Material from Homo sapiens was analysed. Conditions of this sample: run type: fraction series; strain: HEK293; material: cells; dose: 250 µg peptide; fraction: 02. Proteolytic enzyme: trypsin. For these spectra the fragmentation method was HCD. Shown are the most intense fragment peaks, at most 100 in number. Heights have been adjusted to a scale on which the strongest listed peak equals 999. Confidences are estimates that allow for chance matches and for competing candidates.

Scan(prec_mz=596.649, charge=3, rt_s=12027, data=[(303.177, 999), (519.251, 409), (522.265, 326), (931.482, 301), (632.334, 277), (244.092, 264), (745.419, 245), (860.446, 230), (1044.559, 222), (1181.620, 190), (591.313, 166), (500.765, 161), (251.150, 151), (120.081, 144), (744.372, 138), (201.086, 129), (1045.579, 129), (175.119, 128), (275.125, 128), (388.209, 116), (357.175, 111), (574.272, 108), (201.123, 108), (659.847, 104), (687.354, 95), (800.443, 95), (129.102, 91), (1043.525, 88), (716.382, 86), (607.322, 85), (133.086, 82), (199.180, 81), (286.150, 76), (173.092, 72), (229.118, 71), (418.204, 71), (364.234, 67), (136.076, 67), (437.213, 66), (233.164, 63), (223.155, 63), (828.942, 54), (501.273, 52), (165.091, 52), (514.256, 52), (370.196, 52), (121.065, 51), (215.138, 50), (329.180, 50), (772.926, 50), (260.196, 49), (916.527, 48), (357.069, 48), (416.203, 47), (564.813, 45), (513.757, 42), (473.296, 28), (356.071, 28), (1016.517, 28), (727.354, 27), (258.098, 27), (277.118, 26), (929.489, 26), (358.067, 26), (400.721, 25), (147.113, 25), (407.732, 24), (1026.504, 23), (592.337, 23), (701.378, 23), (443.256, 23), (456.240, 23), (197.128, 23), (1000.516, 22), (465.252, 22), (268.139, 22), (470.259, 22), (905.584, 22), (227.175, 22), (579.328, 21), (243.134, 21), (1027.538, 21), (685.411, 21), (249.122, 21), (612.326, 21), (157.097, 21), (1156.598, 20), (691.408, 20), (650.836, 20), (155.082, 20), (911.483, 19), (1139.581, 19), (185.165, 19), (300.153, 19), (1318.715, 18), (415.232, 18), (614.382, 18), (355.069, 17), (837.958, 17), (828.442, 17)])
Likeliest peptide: (+43.01)-AEIIHHLADLLTDQR
Estimated probability: 99%
Modified residues: carbamylation on the N-terminus
Chemical formula: C77H126N24O25
Share of listed intensity explained: 69%
Protein: Delta-1-pyrroline-5-carboxylate synthase (ALDH18A1, P54886)
Location: 386-400
Species: Homo sapiens
Precursor neutral mass: 1786.925 Da
Order not fixed by the main ion series: A1-E2
What each peak is:
y1	175.12
LT-H2O internal	197.13
II-CO internal	199.18
DL-CO internal	201.12
LT internal	215.14
IH-CO internal	223.16
II internal	227.18
DL internal	229.12
EI internal	243.13
b2	244.09
IH internal	251.15
HH internal	275.13
y2-NH3	286.15
LAD internal	300.15
y2	303.18
a3	329.18
b3	357.18
IIH internal	364.23
IHH internal	388.21
y3	418.20
HLAD internal	437.21
b4	470.26
y4	519.25
b9++	522.27
y10++	591.31
b5	607.32
y5	632.33
y11-H2O++	650.84
y11++	659.85
y12++	716.38
b6	744.37
y6	745.42
y13++	772.93
y14-H2O++	828.44
y14-NH3++	828.94
y7	860.45
y8	931.48
y9-NH3	1027.54
b9	1043.53
y9	1044.56
b10	1156.60
y10	1181.62